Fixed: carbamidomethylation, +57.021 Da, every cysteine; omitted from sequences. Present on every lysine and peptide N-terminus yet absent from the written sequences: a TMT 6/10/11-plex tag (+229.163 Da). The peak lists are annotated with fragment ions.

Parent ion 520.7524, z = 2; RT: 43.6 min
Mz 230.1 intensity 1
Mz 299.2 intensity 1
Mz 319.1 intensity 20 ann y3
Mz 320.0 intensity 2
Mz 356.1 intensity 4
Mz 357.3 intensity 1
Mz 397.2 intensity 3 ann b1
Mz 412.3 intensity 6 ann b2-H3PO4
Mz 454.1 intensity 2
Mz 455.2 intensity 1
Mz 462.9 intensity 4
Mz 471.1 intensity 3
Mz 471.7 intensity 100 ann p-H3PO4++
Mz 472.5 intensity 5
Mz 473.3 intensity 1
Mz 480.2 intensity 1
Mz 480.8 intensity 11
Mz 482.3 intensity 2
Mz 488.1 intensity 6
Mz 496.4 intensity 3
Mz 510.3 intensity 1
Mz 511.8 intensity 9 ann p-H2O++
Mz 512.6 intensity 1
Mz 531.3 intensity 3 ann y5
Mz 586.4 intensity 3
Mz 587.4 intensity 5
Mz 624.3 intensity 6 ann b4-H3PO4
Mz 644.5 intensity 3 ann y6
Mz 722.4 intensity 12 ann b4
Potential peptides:
1. S(+79.97)LPDSGR - 95%
Modified residues: phosphorylation on S1
Elemental formula: C37[13C]4H71N11[15N]O17P
Calculated mass: 1039.4902 Da
Matched intensity: 73%
Bonds covered: 3 of 6
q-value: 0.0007
Neutral mass: 1039.490 Da
Order taken from the database: P3-D4, S5-R7

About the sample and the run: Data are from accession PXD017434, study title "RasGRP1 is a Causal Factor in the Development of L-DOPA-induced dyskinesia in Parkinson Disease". Species of origin: Mus musculus. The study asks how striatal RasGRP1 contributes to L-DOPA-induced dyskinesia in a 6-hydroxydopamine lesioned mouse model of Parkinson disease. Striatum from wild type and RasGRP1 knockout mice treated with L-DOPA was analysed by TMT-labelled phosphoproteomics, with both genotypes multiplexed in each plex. Enzyme used for proteolysis: trypsin. These are CID spectra acquired on Orbitrap Fusion. MS2 resolution: low (0.5 m/z tolerance).